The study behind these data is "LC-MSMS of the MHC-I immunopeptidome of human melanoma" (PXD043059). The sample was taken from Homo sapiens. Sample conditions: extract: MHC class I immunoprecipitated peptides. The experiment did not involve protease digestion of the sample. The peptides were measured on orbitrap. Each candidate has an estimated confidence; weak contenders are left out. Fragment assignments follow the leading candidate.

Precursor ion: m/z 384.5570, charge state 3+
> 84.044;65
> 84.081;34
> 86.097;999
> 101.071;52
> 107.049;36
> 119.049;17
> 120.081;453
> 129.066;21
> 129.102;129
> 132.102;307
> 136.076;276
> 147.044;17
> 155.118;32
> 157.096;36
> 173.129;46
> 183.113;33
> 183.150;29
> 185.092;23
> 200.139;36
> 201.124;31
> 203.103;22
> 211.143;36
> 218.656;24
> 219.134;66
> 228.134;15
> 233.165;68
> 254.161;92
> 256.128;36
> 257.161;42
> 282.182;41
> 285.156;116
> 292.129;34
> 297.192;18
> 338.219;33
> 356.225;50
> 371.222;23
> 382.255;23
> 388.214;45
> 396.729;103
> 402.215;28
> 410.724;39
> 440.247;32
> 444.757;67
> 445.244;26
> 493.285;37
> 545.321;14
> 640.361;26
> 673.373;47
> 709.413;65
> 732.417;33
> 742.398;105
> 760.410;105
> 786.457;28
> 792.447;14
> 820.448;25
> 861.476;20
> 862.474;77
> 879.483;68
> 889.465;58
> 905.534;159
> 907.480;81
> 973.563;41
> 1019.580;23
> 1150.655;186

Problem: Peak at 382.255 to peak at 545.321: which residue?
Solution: The gap comes to 163.066. The residue that fits is tyrosine (Y), residue mass 163.063.

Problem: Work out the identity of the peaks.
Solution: y1 +L = 132.102, y2 +S = 219.134, b2 +RP = 254.161, b3 +K = 382.255, b4 +Y = 545.321, b5 +Q = 673.373, b6 +F = 820.448, b6^2 = 410.724, y2-H2O = 201.124, b6-NH3^2 = 402.215, a6 = 792.447, internal YQ = 292.129, imm. Q-NH3 = 84.044, imm. K-NH3 = 84.081, imm. L/I = 86.097, imm. Q = 101.071, imm. F = 120.081, imm. Y = 136.076

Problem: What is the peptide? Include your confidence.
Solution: RPKYQFLSL, firm

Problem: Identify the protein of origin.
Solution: Gasdermin-E (GSDME, O60443), residues 48 to 56.

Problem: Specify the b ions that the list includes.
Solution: b2, b3, b4, b5 and b6.

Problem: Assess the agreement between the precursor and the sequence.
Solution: Computed m/z 384.5572, giving -0.6 ppm error.